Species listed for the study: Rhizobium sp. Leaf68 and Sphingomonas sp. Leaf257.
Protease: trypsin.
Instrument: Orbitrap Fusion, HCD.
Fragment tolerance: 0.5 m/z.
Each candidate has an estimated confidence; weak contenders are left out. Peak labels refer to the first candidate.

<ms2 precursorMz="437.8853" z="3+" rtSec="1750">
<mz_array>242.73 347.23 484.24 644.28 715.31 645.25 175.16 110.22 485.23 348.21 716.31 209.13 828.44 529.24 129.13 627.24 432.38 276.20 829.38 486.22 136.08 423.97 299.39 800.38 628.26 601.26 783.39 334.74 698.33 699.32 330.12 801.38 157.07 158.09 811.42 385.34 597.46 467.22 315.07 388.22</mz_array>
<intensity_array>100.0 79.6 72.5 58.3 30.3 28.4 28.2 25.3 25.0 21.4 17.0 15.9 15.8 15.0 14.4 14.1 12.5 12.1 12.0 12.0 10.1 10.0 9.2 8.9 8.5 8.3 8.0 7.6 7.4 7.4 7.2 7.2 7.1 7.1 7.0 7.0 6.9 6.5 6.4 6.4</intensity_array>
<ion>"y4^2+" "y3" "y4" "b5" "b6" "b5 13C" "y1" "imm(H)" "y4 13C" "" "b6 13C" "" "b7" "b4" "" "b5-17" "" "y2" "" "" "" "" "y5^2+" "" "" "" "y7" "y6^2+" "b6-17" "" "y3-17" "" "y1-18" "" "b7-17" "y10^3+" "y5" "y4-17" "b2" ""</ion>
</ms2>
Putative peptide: (carb)-DRVDDALHATR - 75%; alternatively other - 25%